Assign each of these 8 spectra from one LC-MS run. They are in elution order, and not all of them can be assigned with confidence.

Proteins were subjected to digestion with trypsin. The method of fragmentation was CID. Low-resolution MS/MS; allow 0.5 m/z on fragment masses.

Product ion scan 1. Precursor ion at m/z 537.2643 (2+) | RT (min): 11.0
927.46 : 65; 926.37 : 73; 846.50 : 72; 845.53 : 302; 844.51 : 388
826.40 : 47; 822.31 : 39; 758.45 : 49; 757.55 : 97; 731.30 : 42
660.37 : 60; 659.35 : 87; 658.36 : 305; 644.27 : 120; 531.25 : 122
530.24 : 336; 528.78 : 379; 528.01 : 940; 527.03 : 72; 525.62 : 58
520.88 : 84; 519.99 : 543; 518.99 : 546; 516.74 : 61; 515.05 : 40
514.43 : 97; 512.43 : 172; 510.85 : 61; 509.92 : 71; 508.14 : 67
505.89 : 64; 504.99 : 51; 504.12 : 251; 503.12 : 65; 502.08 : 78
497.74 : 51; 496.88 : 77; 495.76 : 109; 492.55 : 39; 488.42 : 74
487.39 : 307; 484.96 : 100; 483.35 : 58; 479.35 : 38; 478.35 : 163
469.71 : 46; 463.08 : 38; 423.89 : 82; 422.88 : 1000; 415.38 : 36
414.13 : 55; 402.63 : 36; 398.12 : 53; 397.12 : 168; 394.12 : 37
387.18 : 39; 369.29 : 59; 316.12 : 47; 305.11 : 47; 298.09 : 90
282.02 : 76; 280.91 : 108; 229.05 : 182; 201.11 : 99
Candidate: EVNSPQNASK (confidence 60%)
Identified fragments: a2 = 201.11 | b2 = 229.05 | y3 = 305.11 | parent-H2O++ = 528.01 | y6 = 644.27 | y7 = 731.30 | b8-H2O = 822.31 | y9-H2O = 926.37

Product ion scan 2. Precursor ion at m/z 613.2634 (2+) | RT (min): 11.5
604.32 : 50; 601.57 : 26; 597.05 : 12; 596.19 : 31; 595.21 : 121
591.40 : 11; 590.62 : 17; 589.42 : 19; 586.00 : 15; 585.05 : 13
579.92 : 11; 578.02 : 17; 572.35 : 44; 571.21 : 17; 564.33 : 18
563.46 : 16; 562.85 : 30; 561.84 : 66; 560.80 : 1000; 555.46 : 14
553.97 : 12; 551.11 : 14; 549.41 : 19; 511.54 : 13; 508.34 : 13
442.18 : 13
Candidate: no peptide assigned

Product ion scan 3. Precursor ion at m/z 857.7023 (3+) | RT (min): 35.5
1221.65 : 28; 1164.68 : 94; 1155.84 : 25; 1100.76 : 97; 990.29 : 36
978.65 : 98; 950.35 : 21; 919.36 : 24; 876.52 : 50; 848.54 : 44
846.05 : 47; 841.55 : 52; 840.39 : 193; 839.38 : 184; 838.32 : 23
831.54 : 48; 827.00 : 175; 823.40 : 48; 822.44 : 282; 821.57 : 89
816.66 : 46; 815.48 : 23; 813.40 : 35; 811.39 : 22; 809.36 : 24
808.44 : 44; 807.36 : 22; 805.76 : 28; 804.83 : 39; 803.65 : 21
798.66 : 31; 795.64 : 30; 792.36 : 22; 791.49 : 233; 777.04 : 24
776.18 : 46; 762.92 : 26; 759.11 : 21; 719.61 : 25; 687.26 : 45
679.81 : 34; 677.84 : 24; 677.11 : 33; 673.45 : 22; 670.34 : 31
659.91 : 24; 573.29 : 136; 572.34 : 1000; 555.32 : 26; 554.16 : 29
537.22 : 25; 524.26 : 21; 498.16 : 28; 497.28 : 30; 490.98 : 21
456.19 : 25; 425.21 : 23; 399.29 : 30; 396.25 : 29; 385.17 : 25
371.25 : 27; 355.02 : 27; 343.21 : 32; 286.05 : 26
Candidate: DQQDEGFVAGPEQQSHEQEQER (confidence 90%)
Identified fragments: b11++ = 572.34 | y12++ = 762.92 | y13++ = 791.49 | y14++ = 827.00 | y15++ = 876.52 | b8 = 919.36 | y17++ = 978.65 | b9 = 990.29 | y19++ = 1100.76 | y20++ = 1164.68

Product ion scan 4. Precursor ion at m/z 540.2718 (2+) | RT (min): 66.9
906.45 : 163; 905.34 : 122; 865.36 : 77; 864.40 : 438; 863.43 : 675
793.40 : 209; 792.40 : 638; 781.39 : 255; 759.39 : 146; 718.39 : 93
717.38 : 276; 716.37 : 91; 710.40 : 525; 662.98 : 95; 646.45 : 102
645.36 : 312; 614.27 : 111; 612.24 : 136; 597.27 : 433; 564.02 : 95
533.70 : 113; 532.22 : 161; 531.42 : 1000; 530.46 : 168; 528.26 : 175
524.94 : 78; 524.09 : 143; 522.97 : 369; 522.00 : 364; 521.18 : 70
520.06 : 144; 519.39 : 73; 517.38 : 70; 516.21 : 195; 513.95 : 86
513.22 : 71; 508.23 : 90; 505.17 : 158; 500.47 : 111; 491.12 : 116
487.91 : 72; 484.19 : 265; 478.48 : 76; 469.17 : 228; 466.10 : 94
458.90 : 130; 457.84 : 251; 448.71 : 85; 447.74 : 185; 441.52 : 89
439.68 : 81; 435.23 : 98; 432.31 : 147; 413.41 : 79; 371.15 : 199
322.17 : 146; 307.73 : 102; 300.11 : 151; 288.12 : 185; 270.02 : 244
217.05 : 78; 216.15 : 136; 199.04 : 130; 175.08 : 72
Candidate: DTAFEDLLR (confidence 75%)
Identified fragments: y1 = 175.08 | b2-H2O = 199.04 | b2 = 217.05 | b3-H2O = 270.02 | b3 or y2 = 288.12 | y7++ = 432.31 | b4 = 435.23 | y4 = 516.21 | y4 M+1 = 517.38 | parent-H2O++ = 531.42 | y5 = 645.36 | y5 M+1 = 646.45 | y6 = 792.40 | y6 M+1 = 793.40 | y7 = 863.43 | y7 M+1 = 864.40 | b8 = 905.34

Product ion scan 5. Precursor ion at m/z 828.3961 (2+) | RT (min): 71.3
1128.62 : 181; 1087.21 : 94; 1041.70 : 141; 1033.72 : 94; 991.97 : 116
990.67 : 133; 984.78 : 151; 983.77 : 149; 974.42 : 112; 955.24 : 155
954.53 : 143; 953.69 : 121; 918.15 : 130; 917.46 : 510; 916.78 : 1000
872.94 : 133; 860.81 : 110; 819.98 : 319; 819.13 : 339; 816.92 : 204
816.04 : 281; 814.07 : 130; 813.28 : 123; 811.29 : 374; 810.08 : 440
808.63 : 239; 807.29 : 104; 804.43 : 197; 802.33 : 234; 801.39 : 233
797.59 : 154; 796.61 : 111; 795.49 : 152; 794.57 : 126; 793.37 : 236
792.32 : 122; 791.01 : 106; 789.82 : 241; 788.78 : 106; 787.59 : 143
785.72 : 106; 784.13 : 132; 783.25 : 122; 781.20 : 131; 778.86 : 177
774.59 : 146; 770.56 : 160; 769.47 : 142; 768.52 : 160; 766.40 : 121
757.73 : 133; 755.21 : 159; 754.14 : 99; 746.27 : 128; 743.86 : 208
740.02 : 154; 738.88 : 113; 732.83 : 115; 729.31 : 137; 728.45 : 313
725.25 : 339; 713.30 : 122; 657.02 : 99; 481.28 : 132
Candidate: unidentified

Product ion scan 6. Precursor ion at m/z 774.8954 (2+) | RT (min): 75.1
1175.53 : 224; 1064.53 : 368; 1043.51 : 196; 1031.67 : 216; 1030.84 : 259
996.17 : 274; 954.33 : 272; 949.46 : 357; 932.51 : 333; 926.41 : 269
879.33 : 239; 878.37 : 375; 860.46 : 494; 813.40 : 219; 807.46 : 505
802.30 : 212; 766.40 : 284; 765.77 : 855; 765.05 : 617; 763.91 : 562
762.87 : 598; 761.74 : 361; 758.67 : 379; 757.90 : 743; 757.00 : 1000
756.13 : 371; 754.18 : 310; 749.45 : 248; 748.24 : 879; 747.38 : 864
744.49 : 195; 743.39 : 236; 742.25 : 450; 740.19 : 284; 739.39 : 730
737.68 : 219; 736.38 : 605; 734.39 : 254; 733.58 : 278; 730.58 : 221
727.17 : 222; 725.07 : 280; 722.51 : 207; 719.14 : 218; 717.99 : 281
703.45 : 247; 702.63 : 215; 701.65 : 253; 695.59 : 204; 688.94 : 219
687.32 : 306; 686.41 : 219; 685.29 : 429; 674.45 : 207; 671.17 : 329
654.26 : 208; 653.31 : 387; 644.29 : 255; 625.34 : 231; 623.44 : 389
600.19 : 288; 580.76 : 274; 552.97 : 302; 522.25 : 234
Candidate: ELMDSLIQITEEK (confidence 30%)
Identified fragments: y6 = 747.38 | parent-H2O++ = 765.77 | b7 = 802.30 | y7 = 860.46 | b9 = 1043.51 | y10 = 1175.53

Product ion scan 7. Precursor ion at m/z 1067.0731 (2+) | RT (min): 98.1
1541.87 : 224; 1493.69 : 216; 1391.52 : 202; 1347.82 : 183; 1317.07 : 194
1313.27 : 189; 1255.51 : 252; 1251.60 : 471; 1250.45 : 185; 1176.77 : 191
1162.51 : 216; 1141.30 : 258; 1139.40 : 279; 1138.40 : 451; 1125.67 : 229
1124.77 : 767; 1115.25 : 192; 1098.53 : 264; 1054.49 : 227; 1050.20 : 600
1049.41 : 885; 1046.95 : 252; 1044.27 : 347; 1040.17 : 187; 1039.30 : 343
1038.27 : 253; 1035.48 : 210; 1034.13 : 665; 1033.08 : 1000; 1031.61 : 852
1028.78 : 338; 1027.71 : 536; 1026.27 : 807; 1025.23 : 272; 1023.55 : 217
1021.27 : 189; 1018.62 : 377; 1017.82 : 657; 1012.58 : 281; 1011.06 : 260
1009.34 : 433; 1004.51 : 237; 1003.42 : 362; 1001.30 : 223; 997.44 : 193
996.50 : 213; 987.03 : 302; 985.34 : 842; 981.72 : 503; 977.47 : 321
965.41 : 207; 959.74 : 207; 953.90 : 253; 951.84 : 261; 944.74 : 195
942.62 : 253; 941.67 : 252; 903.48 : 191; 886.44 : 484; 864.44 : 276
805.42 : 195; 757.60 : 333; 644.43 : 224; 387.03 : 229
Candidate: LLQATLDESLYELAGELVR (confidence 80%)
Identified fragments: y3 = 387.03 | y6 = 644.43 | y7 = 757.60 | y8 = 886.44 | y17++ = 953.90 | y9 = 1049.41 | y10 = 1162.51 | y13 = 1493.69

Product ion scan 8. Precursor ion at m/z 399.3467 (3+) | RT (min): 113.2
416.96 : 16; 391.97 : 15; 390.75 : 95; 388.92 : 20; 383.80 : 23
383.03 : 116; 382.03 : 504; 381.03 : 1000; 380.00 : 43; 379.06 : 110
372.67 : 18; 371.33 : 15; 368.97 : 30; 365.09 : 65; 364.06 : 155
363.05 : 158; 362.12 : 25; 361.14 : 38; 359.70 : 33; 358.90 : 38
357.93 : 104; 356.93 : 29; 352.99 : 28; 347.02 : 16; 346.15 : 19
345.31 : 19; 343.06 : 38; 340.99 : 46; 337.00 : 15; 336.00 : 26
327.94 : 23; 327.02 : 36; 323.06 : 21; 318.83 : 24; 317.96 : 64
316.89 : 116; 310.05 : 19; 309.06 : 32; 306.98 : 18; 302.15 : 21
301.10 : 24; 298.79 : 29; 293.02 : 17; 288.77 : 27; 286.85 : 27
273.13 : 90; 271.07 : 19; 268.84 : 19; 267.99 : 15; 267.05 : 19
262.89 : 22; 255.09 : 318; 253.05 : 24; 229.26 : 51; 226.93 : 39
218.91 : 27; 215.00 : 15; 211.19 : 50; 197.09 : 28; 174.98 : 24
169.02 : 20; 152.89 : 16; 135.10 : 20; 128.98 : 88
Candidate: unidentified